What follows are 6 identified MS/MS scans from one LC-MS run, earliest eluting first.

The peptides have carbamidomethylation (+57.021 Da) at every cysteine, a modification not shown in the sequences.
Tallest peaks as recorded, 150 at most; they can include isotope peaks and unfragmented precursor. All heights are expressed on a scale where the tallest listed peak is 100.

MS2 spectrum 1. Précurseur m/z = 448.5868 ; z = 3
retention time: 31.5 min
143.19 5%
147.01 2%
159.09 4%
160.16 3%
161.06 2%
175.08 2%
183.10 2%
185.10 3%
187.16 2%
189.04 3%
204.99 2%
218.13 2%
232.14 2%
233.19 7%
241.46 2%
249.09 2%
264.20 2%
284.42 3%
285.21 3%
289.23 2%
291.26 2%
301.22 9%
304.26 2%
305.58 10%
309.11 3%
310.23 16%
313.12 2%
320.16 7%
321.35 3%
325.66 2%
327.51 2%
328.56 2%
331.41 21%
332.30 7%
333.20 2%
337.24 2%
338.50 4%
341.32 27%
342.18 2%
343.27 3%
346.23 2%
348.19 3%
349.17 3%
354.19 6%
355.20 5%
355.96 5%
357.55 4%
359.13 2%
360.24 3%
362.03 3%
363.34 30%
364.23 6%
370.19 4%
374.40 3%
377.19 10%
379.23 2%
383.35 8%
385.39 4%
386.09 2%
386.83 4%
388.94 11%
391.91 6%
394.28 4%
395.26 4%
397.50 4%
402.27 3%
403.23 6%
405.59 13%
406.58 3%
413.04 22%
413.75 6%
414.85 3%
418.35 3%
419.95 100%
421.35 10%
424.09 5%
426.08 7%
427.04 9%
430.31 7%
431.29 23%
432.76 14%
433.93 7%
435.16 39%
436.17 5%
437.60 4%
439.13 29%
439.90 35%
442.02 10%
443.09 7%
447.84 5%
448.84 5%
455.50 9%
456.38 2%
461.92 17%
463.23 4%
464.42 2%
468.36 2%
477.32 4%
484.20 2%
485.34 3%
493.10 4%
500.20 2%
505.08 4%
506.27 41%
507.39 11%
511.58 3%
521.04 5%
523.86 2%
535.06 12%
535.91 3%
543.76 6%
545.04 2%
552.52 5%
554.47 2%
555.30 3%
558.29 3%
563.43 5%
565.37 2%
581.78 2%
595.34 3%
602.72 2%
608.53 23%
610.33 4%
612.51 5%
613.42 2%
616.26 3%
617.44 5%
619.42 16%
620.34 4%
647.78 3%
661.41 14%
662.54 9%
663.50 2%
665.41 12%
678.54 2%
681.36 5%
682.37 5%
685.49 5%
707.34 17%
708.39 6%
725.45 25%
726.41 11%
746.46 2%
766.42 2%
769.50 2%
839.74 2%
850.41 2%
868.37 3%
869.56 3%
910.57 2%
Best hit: RLSPTGLLAMER (confidence 0.99)
Annotated peaks:
304.26,y(2)
310.23,y(5)^2+
363.34,b(7)^2+
419.95,b(8)^2+
435.16,y(3)
436.17,y(3) isotope
455.50,b(9)^2+
506.27,y(4)
507.39,y(4) isotope
555.30,b(5)
619.42,y(5)
620.34,y(5) isotope
725.45,b(7)
726.41,b(7) isotope

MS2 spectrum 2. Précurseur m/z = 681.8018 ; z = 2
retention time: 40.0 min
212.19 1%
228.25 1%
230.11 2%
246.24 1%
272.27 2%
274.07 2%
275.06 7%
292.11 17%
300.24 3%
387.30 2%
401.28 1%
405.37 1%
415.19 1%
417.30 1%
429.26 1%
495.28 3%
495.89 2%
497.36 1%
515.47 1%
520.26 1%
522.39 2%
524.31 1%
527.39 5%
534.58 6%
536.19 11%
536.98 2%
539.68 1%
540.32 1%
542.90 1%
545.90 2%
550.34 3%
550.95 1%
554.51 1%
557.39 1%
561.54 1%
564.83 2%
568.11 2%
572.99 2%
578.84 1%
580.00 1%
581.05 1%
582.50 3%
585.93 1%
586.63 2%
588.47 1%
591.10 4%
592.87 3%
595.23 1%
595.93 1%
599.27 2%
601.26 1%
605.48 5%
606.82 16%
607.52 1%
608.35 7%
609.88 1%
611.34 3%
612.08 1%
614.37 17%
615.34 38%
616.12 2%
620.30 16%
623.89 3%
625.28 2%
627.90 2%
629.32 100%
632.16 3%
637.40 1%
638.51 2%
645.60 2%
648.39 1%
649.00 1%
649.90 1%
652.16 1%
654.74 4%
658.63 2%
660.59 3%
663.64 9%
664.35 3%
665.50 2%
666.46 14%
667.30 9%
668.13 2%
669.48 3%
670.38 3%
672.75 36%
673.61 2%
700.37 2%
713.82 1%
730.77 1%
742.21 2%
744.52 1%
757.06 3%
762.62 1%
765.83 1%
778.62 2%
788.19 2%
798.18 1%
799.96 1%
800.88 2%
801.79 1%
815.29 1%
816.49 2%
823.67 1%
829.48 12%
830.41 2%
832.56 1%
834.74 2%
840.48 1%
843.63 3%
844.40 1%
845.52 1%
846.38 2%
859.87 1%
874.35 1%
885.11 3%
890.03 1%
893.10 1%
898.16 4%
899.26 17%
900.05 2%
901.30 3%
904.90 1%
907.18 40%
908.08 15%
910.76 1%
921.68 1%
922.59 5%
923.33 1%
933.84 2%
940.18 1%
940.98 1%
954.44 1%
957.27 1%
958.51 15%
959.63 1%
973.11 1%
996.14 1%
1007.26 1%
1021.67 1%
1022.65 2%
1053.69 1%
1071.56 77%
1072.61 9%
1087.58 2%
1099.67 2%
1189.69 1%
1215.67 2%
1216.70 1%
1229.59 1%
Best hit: SGMSTHVEELWS (confidence 0.99)
Annotated peaks:
292.11,y(2)
387.30,y(3)-18
629.32,b(11)^2+ or y(11)-18^2+
638.51,y(11)^2+
663.64,y(5)
672.75,parent-18^2+
829.48,b(8)
830.41,b(8) isotope
899.26,y(7)
958.51,b(9)
959.63,b(9) isotope
1071.56,b(10)
1072.61,b(10) isotope

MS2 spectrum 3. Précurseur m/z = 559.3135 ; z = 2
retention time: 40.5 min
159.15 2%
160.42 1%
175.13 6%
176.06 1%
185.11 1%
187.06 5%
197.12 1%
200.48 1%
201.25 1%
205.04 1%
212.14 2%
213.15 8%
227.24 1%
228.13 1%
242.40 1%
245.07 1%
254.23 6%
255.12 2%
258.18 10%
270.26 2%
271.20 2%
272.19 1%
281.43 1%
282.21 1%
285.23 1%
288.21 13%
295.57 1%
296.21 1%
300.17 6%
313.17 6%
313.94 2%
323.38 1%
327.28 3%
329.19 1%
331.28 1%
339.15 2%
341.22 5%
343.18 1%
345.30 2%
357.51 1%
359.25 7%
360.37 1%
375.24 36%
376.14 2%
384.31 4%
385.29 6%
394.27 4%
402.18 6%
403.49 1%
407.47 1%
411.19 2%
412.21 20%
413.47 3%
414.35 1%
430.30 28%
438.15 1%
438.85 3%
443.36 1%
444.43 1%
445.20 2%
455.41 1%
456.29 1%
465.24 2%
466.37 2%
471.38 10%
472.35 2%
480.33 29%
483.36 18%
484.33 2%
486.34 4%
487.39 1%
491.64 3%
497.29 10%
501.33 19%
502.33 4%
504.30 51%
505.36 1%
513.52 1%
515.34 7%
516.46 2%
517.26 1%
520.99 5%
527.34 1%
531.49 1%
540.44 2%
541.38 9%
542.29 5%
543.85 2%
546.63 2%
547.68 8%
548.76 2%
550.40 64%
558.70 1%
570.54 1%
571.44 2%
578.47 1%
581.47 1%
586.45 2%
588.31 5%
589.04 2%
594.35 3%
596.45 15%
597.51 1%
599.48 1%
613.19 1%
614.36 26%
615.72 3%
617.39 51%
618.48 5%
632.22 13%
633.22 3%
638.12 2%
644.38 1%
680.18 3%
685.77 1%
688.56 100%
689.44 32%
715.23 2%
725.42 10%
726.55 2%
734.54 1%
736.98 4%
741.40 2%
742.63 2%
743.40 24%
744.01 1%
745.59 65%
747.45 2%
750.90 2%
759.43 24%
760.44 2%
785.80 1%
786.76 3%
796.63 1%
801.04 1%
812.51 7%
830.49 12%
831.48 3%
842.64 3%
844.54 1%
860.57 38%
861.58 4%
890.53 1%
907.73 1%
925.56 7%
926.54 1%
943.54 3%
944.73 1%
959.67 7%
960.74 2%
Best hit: SAVTAALESIR (confidence 0.99)
Annotated peaks:
175.13,y(1)
258.18,b(3)
270.26,y(2)-18
271.20,y(2)-17
288.21,y(2)
341.22,b(4)-18
359.25,b(4)
360.37,b(4) isotope
375.24,y(3)
376.14,y(3) isotope
412.21,b(5)-18
430.30,b(5)
471.38,y(9)-18^2+
480.33,y(9)^2+
483.36,b(6)-18
484.33,b(6)-18 isotope
486.34,y(4)-18
487.39,y(4)-18 isotope
501.33,b(6)
502.33,b(6) isotope
504.30,y(4)
505.36,y(4) isotope
550.40,parent-18^2+
596.45,b(7)-18
597.51,b(7)-18 isotope
614.36,b(7)
617.39,y(5)
618.48,y(5) isotope
688.56,y(6)
689.44,y(6) isotope
725.42,b(8)-18
726.55,b(8)-18 isotope
743.40,b(8)
759.43,y(7)
760.44,y(7) isotope
812.51,b(9)-18
830.49,b(9)
831.48,b(9) isotope
860.57,y(8)
861.58,y(8) isotope
925.56,b(10)-18
926.54,b(10)-18 isotope
943.54,b(10)
944.73,b(10) isotope
959.67,y(9)
960.74,y(9) isotope

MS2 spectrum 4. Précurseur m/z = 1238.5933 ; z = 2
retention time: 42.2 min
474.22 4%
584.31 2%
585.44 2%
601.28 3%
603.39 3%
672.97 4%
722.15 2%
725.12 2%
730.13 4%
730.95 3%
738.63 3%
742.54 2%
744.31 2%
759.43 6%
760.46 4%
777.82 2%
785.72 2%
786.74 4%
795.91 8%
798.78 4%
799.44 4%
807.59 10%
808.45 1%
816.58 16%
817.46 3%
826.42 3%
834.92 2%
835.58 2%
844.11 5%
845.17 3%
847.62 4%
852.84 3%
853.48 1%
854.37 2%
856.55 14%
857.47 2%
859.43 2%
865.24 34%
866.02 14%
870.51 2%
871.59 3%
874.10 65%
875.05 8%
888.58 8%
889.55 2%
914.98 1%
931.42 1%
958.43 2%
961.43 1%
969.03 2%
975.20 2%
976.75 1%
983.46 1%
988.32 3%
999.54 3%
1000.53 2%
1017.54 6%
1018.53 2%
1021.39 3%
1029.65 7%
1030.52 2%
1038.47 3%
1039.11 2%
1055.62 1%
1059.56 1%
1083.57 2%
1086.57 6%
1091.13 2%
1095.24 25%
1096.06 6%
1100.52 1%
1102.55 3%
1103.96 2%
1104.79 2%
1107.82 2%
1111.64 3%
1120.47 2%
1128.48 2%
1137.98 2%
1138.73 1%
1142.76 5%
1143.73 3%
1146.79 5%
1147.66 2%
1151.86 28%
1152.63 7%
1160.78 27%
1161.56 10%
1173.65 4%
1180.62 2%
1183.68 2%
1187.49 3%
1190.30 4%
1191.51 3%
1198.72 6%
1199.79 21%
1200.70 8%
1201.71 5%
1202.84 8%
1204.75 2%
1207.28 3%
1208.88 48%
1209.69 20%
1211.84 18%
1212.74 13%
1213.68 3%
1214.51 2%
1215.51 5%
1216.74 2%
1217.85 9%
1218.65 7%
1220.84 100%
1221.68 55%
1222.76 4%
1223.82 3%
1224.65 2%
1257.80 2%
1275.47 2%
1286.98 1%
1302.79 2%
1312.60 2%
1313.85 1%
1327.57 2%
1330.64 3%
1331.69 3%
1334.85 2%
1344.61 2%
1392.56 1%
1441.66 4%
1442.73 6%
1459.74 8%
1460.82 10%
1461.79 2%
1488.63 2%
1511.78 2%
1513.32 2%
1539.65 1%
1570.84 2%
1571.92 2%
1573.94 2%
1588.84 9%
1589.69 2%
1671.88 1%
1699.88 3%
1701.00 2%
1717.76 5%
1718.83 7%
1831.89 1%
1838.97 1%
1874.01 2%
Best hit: ALSETIDDISREEEEREADIR (confidence 0.99)
Annotated peaks:
603.39,y(5)
759.43,y(6)
760.46,y(6) isotope
807.59,y(13)-18^2+
816.58,y(13)^2+
865.24,y(14)-18^2+
874.10,y(14)^2+
888.58,y(7)
889.55,y(7) isotope
999.54,y(8)-18
1017.54,y(8)
1018.53,y(8) isotope
1095.24,b(19)^2+
1151.86,b(20)^2+
1330.64,b(12)
1331.69,b(12) isotope
1441.66,b(13)-18
1442.73,b(13)-17
1459.74,b(13)
1588.84,b(14)
1589.69,b(14) isotope
1699.88,b(15)-18
1701.00,b(15)-18 isotope
1717.76,b(15)

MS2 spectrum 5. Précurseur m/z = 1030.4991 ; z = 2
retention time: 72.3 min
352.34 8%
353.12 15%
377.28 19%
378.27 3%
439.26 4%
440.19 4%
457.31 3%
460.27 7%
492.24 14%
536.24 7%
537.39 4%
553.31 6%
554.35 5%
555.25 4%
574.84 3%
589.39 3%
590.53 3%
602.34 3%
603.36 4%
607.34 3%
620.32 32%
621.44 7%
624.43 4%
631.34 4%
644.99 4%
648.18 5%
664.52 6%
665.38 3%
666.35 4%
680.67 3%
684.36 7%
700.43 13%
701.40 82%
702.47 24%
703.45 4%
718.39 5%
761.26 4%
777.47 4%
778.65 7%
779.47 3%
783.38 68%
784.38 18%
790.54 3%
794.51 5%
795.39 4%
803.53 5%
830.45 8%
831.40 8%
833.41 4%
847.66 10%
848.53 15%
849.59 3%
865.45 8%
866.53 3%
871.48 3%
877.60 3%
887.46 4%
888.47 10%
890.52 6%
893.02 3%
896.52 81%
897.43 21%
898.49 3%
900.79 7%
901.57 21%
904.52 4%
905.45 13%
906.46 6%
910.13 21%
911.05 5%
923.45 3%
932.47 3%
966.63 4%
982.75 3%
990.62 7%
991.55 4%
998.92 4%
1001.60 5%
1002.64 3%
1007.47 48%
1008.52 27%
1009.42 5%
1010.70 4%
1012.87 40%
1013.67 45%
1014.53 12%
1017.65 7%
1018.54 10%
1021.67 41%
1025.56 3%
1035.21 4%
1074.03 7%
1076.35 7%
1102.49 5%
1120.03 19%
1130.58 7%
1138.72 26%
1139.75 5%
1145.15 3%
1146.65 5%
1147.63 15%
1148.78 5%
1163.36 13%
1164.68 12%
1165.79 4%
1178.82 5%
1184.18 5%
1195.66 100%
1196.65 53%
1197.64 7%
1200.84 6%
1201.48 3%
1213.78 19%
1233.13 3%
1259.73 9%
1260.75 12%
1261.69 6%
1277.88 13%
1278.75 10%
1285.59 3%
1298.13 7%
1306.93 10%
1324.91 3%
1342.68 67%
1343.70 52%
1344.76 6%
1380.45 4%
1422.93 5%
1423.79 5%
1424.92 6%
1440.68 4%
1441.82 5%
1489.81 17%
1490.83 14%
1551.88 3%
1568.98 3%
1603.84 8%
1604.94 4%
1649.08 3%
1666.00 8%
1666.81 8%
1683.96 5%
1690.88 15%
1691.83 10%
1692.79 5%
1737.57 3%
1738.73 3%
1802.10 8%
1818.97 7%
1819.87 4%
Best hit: QIQSNFFGLELYQDAMR (confidence 0.99)
Annotated peaks:
352.34,b(3)-18
353.12,b(3)-17
377.28,y(3)
378.27,y(3) isotope
439.26,b(4)-18
457.31,b(4)
492.24,y(4)
553.31,b(5)-18
602.34,y(5)-18
603.36,y(5)-17
620.32,y(5)
621.44,y(5) isotope
700.43,b(6)-18
701.40,b(6)-17
702.47,b(6)-17 isotope
718.39,b(6)
783.38,y(6)
784.38,y(6) isotope
848.53,b(7)-17
849.59,b(7)-17 isotope
865.45,b(7)
866.53,b(7) isotope
896.52,y(7)
897.43,y(7) isotope
904.52,b(8)-18
905.45,b(8)-17
906.46,b(8)-17 isotope
910.13,y(15)^2+
1017.65,b(9)-18
1018.54,b(9)-17
1021.67,parent-18^2+
1025.56,y(8)
1138.72,y(9)
1139.75,y(9) isotope
1146.65,b(10)-18
1147.63,b(10)-17
1148.78,b(10)-17 isotope
1164.68,b(10)
1165.79,b(10) isotope
1195.66,y(10)
1196.65,y(10) isotope
1259.73,b(11)-18
1260.75,b(11)-17
1261.69,b(11)-17 isotope
1277.88,b(11)
1278.75,b(11) isotope
1342.68,y(11)
1343.70,y(11) isotope
1423.79,b(12)-17
1424.92,b(12)-17 isotope
1489.81,y(12)
1490.83,y(12) isotope
1551.88,b(13)-17
1568.98,b(13)
1603.84,y(13)
1604.94,y(13) isotope
1683.96,b(14)
1690.88,y(14)
1691.83,y(14) isotope
1818.97,y(15)
1819.87,y(15) isotope

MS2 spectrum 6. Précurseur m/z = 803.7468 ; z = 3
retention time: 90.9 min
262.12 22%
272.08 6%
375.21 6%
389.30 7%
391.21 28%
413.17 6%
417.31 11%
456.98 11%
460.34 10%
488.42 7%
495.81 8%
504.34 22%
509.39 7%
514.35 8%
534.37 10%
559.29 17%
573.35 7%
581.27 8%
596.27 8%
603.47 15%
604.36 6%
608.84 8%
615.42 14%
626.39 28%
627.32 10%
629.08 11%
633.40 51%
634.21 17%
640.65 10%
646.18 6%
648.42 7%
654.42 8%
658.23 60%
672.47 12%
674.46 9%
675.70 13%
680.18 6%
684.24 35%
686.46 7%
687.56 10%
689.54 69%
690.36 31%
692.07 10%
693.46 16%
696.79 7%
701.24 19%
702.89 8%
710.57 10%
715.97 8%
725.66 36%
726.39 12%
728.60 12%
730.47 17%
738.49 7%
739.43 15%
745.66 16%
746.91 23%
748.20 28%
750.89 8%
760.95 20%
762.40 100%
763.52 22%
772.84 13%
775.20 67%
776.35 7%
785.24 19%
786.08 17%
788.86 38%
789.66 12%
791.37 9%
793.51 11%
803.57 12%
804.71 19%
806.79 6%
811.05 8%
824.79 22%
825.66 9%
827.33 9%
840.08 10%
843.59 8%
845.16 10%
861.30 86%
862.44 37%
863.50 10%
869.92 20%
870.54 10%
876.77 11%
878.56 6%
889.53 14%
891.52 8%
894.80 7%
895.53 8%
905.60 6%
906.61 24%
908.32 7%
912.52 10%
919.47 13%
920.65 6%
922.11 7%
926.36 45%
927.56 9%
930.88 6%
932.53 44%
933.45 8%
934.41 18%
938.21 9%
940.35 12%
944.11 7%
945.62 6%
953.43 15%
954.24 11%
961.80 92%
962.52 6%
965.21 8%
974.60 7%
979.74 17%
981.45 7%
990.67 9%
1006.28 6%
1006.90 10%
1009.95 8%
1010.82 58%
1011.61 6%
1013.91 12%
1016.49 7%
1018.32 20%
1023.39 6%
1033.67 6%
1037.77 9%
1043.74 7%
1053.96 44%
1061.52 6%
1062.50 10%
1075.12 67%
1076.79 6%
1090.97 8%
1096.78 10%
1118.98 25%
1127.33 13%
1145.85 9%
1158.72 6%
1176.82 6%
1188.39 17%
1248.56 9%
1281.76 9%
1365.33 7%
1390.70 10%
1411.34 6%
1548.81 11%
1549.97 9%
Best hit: VGFALALEELDRYAVEELESR (confidence 0.99)
Annotated peaks:
262.12,y(2)
375.21,b(4)
391.21,y(3)
460.34,a(5)
488.42,b(5)
504.34,y(4)
559.29,b(6)
626.39,y(10)^2+
633.40,y(5)
634.21,y(5) isotope
654.42,b(7)-18
658.23,b(12)^2+
672.47,b(7)
684.24,y(11)^2+
730.47,b(13)-18^2+
739.43,b(13)^2+
762.40,y(6)
763.52,y(6) isotope
775.20,b(14)^2+
861.30,y(7)
862.44,y(7) isotope
869.92,y(14)^2+
912.52,b(9)-18
926.36,y(15)^2+
932.53,y(8)
933.45,y(8) isotope
953.43,b(17)^2+
961.80,y(16)^2+
1018.32,y(17)^2+
1043.74,b(10)
1053.96,y(18)^2+
1127.33,y(19)^2+
1158.72,b(11)
1548.81,b(14)
1549.97,b(14) isotope

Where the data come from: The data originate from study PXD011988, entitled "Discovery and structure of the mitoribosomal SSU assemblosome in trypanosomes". The sample comes from Trypanosoma brucei brucei TREU927. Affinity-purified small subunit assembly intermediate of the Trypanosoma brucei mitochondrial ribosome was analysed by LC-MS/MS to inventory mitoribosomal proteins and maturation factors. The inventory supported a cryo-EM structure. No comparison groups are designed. The sample: strain: TREU927; material: affinity-purified mitoribosomal small subunit assembly intermediate. Protein digestion was performed with trypsin. The instrument used was LTQ Orbitrap Elite. MS2 resolution: low (0.5 m/z tolerance).